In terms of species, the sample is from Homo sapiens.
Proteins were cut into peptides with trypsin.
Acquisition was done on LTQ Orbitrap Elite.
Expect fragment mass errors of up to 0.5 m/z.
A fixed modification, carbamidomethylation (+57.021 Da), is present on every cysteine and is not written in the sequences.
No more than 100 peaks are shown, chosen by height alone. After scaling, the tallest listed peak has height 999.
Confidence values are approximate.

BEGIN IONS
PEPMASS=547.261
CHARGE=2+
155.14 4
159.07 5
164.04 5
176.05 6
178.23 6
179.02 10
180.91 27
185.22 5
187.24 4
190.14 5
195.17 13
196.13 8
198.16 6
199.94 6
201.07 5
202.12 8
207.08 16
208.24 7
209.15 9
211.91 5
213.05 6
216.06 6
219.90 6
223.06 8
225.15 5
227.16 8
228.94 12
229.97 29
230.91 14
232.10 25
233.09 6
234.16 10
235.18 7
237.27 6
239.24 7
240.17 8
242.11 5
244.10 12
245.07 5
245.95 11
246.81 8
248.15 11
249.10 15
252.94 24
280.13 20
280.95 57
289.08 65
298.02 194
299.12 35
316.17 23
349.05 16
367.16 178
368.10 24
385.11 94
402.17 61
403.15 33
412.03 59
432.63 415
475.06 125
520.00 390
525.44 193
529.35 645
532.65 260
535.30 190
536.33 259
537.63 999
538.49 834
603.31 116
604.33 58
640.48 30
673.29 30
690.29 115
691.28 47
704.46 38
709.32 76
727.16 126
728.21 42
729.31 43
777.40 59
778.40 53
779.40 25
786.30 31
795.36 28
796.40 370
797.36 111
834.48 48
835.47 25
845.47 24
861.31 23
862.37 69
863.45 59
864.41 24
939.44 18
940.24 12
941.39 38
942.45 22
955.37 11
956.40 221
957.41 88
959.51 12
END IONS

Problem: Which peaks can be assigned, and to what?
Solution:
280.13 → y2 +VR[+6.0201]
367.16 → y3 +S
709.32 → y6 +QVD
796.40 → y7 +S
956.40 → y8 +C
298.02 → b2 +HC
385.11 → b3 +S
727.16 → b6 +QVD
786.30 → a7
368.10 → y3 13C
728.21 → b6 13C
797.36 → y7 13C
957.41 → y8 13C

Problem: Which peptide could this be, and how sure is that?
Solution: HCSQVDSVR[+6.0201]
Reliability: 0.99

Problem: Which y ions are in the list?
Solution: y2, y3, y6, y7 and y8.